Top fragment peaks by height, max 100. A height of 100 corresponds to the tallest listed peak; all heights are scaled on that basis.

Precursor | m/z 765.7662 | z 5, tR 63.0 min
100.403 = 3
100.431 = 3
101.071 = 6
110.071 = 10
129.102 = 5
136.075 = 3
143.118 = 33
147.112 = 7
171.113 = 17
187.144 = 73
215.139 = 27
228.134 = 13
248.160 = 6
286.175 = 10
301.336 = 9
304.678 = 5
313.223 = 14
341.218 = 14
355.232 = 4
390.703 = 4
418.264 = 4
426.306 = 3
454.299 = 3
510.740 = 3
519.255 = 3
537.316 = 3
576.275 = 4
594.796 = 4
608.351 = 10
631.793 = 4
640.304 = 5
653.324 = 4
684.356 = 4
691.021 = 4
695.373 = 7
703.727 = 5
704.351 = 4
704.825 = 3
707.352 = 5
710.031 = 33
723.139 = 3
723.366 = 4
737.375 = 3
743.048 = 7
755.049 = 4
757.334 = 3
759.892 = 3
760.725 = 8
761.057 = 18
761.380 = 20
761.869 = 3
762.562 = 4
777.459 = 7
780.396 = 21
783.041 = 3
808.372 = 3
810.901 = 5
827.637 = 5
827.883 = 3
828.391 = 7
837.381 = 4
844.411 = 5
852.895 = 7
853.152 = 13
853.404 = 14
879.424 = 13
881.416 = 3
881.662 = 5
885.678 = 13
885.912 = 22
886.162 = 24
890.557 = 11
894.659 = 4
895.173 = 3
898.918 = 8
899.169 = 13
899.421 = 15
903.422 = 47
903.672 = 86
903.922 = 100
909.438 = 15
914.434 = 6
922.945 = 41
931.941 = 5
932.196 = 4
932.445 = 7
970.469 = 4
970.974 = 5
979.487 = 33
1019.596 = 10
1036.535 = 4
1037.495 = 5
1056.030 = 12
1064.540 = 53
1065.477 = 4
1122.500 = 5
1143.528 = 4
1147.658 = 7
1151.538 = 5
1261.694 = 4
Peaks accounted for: y(1) (147.112); y(2) (248.160); y(4) (418.264); y(7) (707.352); y(8) (844.411); y(12) 2+ (594.796); y(22) 3+ (783.041); b(2) (215.139); b(3) (286.175); y(1)-H2O (129.102); b(16)-NH3 2+ (922.945); b(17)-H2O 2+ (970.974); a(2) (187.144); immonium Q (101.071); immonium H (110.071); immonium Y (136.075)
Best candidate: TLAMTMQRLESSEQRVPCSTSYHSSGLHSSDGITK 90%
Mods: none | Cleavages seen: 9 of 34 | Species: Mus musculus
Likely interfering peptide: AVGLISHVLEQNQEGDAAYRK [z=3] - b(2) (171.113); b(3) (228.134); b(4) (341.218); b(5) (454.299); y(4) (537.316); y(5) (608.351); b(8) (777.459); y(7) (780.396); y(8) (909.438); y(9) (1037.495); y(10) (1151.538); b(12) (1261.694)

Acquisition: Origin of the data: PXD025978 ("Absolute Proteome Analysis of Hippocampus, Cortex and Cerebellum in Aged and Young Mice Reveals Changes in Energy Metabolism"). Species: Mus musculus. Sample details: strain: C57BL/10J; extract: SDS lysate, MED FASP LysC and trypsin digest. Digested with trypsin. The spectra come from Q Exactive HF, and fragmentation was by HCD.